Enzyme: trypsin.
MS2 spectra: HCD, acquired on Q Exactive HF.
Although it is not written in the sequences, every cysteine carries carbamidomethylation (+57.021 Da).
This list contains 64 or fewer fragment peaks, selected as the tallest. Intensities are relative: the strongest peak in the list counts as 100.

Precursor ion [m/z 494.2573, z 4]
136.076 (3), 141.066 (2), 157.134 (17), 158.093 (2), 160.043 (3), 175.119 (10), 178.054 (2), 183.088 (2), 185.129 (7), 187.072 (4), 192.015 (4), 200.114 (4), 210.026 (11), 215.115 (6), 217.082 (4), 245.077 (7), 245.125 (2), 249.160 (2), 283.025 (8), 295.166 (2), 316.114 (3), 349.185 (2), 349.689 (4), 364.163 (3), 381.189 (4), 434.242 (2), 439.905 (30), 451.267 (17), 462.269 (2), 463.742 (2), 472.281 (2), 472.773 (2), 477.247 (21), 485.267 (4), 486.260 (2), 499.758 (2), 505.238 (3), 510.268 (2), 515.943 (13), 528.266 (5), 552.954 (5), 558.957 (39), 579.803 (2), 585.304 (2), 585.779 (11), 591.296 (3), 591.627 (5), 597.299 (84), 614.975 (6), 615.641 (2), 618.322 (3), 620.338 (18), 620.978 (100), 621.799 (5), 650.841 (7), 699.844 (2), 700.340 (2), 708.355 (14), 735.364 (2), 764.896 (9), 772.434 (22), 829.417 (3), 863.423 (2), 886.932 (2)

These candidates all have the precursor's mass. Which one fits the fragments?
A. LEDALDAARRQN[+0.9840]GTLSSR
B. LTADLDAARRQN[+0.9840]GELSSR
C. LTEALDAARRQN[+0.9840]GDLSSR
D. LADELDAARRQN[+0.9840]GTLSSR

D, peptide LADELDAARRQN[+0.9840]GTLSSR. Matched fragment ions of the b and y series: 10 for A, 5 for B, 4 for C and 13 for D.

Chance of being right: 99%
Fragment annotation:
- y(17)+++, 620.978
- y(16)+++, 597.299
- y(15)+++, 558.957
- y(12)+++, 439.905
- y(6), 620.338
- a(2), 157.134
- y(13)-NH3++, 708.355
- y(14)+++, 515.943
- y(1), 175.119
- y(14)-NH3++, 764.896
- b(2), 185.129
- y(12)-NH3++, 650.841
- int DE, 245.077
- int DE-CO, 217.082
- int AD, 187.072
- int ADE, 316.114
- y(15)-NH3++, 829.417
- y(9)++, 510.268
- y(1)-NH3, 158.093
- y(4), 462.269
- y(16)-NH3++, 886.932
- y(3), 349.185
- y(7), 735.364
- y(8), 863.423
- y(2)-NH3, 245.125
- y(10)-NH3++, 579.803